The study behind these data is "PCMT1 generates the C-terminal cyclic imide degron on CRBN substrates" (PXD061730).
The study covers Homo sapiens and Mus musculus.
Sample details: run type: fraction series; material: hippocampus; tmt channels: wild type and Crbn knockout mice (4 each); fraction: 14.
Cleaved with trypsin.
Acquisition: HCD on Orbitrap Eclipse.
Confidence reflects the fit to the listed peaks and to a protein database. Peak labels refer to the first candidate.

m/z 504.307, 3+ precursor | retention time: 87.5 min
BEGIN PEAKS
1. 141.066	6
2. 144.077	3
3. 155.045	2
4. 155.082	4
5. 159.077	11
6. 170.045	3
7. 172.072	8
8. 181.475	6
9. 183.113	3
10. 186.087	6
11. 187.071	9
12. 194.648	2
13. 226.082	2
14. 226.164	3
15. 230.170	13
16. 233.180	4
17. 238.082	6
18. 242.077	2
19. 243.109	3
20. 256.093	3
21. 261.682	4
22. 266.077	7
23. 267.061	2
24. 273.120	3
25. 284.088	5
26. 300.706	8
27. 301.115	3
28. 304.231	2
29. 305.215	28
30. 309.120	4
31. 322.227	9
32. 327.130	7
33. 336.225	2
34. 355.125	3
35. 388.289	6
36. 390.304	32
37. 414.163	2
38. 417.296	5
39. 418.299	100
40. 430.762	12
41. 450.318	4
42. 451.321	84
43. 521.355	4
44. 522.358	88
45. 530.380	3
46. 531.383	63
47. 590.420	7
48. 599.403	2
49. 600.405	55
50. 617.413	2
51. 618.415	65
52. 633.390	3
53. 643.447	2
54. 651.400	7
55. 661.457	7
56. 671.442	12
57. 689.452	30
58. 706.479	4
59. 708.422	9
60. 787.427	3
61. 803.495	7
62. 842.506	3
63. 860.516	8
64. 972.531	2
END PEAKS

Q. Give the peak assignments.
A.
451.32  y1
226.16  y1++
522.36  y2
261.68  y2++
651.40  y3
708.42  y4
418.30  b1
531.38  b2
618.42  b3
689.45  b4
803.50  b5
860.52  b6
633.39  y3-H2O
600.41  b3-H2O
671.44  b4-H2O
842.51  b6-H2O
972.53  b7-NH3
390.30  a1
590.42  a3
661.46  a4
141.07  int(SA-H2O)
144.08  int(NG-CO)
159.08  int(SA)
172.07  int(NG)
186.09  int(AN)
187.07  int(GE)
243.11  int(ANG)
273.12  int(SAN)
301.12  int(NGE)
305.22  cleaved tag

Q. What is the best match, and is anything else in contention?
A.
1. (+304.21)-ILSANGEAK(+304.21) (prob. 0.99)